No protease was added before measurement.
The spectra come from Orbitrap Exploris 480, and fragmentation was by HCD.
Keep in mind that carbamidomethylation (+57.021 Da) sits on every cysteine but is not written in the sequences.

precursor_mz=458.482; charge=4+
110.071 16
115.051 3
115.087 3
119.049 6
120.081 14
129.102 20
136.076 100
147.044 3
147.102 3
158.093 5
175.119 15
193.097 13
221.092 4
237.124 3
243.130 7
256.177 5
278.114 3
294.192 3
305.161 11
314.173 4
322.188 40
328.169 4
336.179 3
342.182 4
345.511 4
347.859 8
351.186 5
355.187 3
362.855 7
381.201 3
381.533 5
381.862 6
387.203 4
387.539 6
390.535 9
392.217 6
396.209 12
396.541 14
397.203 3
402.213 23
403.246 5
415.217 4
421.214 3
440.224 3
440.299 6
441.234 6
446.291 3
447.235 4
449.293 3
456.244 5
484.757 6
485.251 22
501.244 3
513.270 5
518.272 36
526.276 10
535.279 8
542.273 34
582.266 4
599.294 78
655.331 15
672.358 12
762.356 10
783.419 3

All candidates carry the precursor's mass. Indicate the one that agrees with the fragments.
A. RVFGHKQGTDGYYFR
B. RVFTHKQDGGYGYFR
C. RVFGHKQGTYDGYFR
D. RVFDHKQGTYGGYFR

Option D. b and y ions that find a matching peak: 6 for A, 9 for B, 7 for C and 17 for D.

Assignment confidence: very high
Peaks accounted for: 136.076 (imm. Y) | 599.294 (y5) | 322.188 (y2) | 518.272 (b4) | 542.273 (y4) | 485.251 (y3) | 110.071 (imm. H) | 175.119 (y1) | 655.331 (b5) | 120.081 (b2-NH3++) | 193.097 (int YG-CO) | 305.161 (y2-NH3) | 526.276 (b9-H2O++) | 762.356 (y6) | 535.279 (b9++) | 243.130 (y3++) | 484.757 (b8++) | 392.217 (b6++) | 456.244 (b7++) | 403.246 (b3) | 158.093 (y1-NH3) | 256.177 (b2) | 328.169 (b5++) | 221.092 (int YG) | 582.266 (y5-NH3) | 278.114 (int YGG) | 501.244 (b4-NH3) | 115.051 (int GG) | 783.419 (b6)